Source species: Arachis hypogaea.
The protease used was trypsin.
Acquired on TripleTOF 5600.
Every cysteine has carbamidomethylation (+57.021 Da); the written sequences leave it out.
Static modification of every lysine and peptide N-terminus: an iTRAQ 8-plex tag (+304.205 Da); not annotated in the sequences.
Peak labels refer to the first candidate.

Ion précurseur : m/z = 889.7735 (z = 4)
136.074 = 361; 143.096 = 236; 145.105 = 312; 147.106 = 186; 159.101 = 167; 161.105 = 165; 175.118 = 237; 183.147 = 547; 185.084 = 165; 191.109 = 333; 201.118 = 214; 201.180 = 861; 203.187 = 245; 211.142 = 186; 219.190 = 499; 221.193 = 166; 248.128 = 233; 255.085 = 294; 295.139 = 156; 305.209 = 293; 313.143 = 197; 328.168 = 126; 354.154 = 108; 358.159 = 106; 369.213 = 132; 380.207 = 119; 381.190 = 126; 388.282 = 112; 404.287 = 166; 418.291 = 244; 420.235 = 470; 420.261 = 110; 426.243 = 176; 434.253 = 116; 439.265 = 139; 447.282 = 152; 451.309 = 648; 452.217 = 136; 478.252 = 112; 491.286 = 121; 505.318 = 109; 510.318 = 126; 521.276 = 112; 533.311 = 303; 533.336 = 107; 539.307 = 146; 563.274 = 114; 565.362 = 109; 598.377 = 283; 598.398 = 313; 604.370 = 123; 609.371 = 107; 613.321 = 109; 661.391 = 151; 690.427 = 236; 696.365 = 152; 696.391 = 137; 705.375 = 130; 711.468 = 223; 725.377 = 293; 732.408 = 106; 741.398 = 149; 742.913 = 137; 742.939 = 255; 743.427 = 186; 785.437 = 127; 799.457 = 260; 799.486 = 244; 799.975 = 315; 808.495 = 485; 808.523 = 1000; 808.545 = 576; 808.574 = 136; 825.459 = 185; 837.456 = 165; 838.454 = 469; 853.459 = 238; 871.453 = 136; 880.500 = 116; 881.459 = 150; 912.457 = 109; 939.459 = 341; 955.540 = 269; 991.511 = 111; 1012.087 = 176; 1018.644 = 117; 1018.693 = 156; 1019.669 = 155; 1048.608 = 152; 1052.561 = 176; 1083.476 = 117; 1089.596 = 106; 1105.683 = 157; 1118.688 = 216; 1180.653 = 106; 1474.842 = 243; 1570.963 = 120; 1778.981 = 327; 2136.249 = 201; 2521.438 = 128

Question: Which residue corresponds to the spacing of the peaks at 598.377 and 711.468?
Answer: Peak-to-peak difference 113.091; matches leucine or isoleucine (L/I), residue mass 113.084.

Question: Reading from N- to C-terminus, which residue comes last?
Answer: Lysine (K).

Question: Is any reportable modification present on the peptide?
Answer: No, there is none to report.

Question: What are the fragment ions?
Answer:
- imm Y, 136.074
- whole tag, 305.209
- b_1, 420.235
- y_2, 598.377
- b_3, 696.391
- y_3, 711.468
- b_8(2+), 742.939
- b_9(2+), 799.486
- y_4, 808.523
- b_6, 939.459
- b_12(2+), 955.540
- b_13(2+), 1012.087
- y_6, 1018.644
- b_7, 1052.561
- y_7, 1105.683
- b_11-17, 1778.981
- b_14, 2136.249
- b_18-17, 2521.438

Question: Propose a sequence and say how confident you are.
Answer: DLYEGGIKLPTNILSDLSPIPLFK, 99%

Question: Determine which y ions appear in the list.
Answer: y2, y3, y4, y6 and y7.

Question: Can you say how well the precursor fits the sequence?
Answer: theoretical_mz=889.7756; error=-2.3 ppm.

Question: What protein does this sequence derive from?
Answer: Lipoxygenase (Ahy_B09g095845, A0A444XH89), residues 318 to 341; the same sequence is also encoded elsewhere (other genes: 2).